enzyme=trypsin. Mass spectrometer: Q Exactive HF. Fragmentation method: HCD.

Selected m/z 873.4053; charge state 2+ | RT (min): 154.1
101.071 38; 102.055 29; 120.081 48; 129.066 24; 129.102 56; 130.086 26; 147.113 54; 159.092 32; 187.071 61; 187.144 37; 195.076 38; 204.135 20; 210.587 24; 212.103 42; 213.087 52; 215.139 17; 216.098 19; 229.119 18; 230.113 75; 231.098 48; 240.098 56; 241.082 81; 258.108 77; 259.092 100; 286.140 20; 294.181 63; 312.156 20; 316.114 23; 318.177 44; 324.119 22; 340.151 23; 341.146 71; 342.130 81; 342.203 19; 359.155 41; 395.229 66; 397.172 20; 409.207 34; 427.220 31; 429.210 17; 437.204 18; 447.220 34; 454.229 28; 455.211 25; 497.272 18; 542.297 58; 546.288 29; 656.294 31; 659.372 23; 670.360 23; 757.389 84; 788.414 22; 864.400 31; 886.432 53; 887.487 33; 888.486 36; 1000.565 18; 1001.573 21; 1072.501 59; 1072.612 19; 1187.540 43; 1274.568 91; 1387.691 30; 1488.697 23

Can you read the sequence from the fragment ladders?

Neutral mass 1744.796 Da (precursor m/z 873.4053, 2+).

y ions in order from the C-terminus, measured from water plus a proton (19.018):
y1 147.113: +128.095 = K
y2 294.181: +147.068 = F
y3 395.229: +101.048 = T
y4 542.297: +147.068 = F
y5 670.360: +128.063 = Q
y6 757.389: +87.029 = S
y7 886.432: +129.043 = E
y8 1072.501: +186.069 = W
y9 1187.540: +115.039 = D
y10 1274.568: +87.028 = S
y12 1488.697: +214.129 = maybe L/I + T; order not shown
Spacing between the final y ion and MH+: 257.11 = maybe A + W, or E + Q; order not shown

b series | from N-terminus | start H+ (1.007):
b2 258.108: +257.101 = maybe A + W, or C(+57.02) + P, or E + Q; order not shown
b3 359.155: +101.047 = T

Joining the ladders at b 359.155 and y 1274.568: 113.09 = L/I

From these steps alone: <257.101>TLSDWESQFTFK. Each L may be isoleucine.

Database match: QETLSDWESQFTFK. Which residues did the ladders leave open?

257.101 Da is QE, whose residues add up to 257.101.
Total: 1744.794 Da calculated, 1744.796 Da from the precursor.

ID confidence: high
Marked peaks: 101.071 a1, 102.055 immonium E, 120.081 immonium F, 129.102 y1-H2O, 130.086 y1-NH3, 147.113 y1, 159.092 immonium W, 187.144 TL-CO internal, 213.087 ET-H2O internal, 215.139 TL internal, 216.098 SQ internal, 230.113 a2, 231.098 ET internal, 240.098 b2-H2O, 241.082 b2-NH3, 258.108 b2, 294.181 y2, 341.146 b3-H2O, 342.130 b3-NH3, 359.155 b3, 395.229 y3, 454.229 b4-H2O, 455.211 b4-NH3, 542.297 y4, 656.294 b6-H2O, 670.360 y5, 757.389 y6, 864.400 precursor-H2O²⁺, 886.432 y7, 1072.501 y8, 1187.540 y9, 1274.568 y10, 1488.697 y12